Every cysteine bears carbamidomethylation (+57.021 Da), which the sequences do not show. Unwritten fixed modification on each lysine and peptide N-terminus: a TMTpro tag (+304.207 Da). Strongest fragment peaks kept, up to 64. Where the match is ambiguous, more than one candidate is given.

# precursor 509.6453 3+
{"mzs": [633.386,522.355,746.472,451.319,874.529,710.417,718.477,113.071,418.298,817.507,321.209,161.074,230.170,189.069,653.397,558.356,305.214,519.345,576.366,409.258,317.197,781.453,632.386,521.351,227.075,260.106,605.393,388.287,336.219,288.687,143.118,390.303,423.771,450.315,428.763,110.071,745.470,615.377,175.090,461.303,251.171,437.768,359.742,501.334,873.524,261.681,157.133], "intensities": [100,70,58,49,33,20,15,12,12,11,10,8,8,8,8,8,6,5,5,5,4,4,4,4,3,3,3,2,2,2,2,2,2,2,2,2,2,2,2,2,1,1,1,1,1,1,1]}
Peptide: LTGGLAGMAK - confident, 99%
Monoisotopic mass: 1525.9147 Da
Share of listed intensity explained: 85%
Backbone bonds with an ion: 9 of 9
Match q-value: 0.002
Order taken from the database: none
Annotation: 161.074 [int GM-CO]; 189.069 [int GM]; 260.106 [int AGM]; 261.681 [y2 2+]; 305.214 [tag ion]; 390.303 [a1]; 418.298 [b1]; 451.319 [y1]; 501.334 [b2-H2O]; 519.345 [b2]; 522.355 [y2]; 558.356 [b3-H2O]; 576.366 [b3]; 605.393 [a4]; 615.377 [b4-H2O]; 633.386 [b4]; 653.397 [y3]; 710.417 [y4]; 718.477 [a5]; 746.472 [b5]; 781.453 [y5]; 817.507 [b6]; 874.529 [b7]

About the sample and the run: Protein digestion was performed with trypsin. Run on Orbitrap Exploris 480. Fragments with a clear isotope pattern were recalculated as singly charged ions.